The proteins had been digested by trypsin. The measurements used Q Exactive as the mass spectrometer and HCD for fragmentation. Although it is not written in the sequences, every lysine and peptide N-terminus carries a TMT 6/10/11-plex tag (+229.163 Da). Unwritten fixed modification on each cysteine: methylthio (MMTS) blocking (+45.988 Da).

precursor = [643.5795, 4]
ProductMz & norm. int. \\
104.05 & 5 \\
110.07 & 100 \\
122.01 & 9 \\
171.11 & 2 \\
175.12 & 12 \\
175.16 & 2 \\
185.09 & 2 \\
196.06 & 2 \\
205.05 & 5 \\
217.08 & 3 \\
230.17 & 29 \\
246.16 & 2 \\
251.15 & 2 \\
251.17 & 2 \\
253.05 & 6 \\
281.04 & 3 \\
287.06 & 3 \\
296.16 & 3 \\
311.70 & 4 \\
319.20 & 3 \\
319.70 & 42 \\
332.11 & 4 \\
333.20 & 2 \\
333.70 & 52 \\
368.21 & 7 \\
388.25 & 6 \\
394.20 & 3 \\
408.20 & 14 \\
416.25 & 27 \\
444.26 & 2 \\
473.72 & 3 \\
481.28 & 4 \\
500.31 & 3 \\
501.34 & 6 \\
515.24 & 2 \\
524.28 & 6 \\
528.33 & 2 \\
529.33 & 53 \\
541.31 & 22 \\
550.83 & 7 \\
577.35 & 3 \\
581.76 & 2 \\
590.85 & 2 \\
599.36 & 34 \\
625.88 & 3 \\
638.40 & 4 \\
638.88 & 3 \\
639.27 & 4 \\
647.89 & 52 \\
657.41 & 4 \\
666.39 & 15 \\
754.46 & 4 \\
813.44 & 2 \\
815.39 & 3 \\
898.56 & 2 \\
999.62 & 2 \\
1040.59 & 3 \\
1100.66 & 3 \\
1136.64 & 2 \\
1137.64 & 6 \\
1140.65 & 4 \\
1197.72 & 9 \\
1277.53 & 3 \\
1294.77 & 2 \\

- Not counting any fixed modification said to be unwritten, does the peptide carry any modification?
  No, none.

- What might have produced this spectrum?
  WLHCMTDDPPTTKPPTAR (prob. 0.99)

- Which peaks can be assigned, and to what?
  175.12 = y1 | 246.16 = y2 | 444.26 = y4 | 541.31 = y5 | 898.56 = y6 | 999.62 = y7 | 500.31 = y7++ | 1100.66 = y8 | 550.83 = y8++ | 1197.72 = y9 | 599.36 = y9++ | 1294.77 = y10 | 647.89 = y10++ | 813.44 = y13++ | 416.25 = b1 | 529.33 = b2 | 666.39 = b3 | 333.70 = b3++ | 815.39 = b4 | 408.20 = b4++ | 473.72 = b5++ | 581.76 = b7++ | 1277.53 = b8 | 639.27 = b8++ | 524.28 = y5-NH3 | 590.85 = y9-NH3++ | 638.88 = y10-H2O++ | 515.24 = b6-H2O++ | 388.25 = a1 | 501.34 = a2 | 638.40 = a3 | 217.08 = int TD | 251.15 = int LH | 253.05 = int CM-CO | 281.04 = int CM | 287.06 = int HC | 296.16 = int PPT | 332.11 = int TDD | 657.41 = int PTTK | 754.46 = int PPTTK | 104.05 = imm. M | 110.07 = imm. H | 230.17 = cleaved tag